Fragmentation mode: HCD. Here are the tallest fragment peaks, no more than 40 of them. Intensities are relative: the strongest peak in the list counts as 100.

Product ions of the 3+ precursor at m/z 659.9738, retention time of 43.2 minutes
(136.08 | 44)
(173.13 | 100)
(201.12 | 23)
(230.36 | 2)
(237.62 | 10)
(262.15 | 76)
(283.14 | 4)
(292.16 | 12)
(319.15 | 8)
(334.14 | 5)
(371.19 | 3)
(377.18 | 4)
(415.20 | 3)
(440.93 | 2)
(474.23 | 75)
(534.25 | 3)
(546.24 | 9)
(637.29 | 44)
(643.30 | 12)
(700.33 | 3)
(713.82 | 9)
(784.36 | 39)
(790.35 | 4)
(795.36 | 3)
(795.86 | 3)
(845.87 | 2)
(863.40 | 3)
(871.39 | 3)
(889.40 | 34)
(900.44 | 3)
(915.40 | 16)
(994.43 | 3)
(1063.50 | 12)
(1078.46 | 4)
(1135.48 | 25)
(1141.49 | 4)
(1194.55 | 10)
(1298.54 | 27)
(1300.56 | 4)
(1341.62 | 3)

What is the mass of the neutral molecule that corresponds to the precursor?
1976.900 Da, obtained as 3 × (m/z − 1.00728).

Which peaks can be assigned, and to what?
262.15 (y2), 377.18 (y3), 474.23 (y4), 237.62 (y4++), 637.29 (y5), 319.15 (y5++), 784.36 (y6), 915.40 (y7), 1078.46 (y8), 1135.48 (y9), 1298.54 (y10), 713.82 (y11++), 795.36 (y12++), 845.87 (y13++), 889.40 (y14++), 201.12 (b2), 900.44 (b8), 1063.50 (b9), 1194.55 (b10), 1341.62 (b11), 371.19 (b4-H2O), 534.25 (b5-H2O), 173.13 (a2), 292.16 (int YK), 136.08 (immonium Y), 795.86 (y12++ isotope)

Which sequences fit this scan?
- SLSTYKYGYMFYPDSR - secure

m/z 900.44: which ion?
m/z 900.44, ion b8, the first 8 residues (SLSTYKYG), charge 1+.